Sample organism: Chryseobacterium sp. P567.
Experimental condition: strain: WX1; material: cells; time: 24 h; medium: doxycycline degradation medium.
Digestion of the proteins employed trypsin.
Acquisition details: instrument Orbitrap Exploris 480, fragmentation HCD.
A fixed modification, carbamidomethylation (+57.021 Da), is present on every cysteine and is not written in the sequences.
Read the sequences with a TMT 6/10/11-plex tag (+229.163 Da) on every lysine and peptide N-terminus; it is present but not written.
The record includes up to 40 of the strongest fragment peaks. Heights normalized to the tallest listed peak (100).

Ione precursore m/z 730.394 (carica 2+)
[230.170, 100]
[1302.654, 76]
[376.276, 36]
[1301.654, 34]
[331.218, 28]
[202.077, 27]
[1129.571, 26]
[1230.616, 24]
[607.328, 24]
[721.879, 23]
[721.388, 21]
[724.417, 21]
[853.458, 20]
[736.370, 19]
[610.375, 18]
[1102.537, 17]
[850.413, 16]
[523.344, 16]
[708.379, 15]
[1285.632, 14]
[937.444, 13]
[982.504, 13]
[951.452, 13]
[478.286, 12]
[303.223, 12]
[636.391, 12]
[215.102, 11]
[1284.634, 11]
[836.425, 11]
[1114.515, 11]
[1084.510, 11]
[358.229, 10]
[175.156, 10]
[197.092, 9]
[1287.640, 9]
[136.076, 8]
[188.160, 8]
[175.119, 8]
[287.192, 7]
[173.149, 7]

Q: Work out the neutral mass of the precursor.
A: (m/z − 1.00728) × 2 = 1458.773 Da.

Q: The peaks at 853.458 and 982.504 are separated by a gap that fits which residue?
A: The peaks are 129.046 apart, matching glutamate (E) with residue mass 129.043.

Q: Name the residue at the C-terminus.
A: Lysine, symbol K.

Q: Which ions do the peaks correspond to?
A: 376.28 y(1) | 523.34 y(2) | 610.38 y(3) | 724.42 y(4) | 853.46 y(5) | 982.50 y(6) | 1129.57 y(7) | 331.22 b(1) | 478.29 b(2) | 607.33 b(3) | 736.37 b(4) | 850.41 b(5) | 937.44 b(6) | 1084.51 b(7) | 303.22 a(1) | 708.38 a(4) | 721.39 precursor-H2O++ | 721.88 precursor-NH3++ | 230.17 tag ion

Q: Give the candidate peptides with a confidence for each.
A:
#1 TFEENSFK [99%]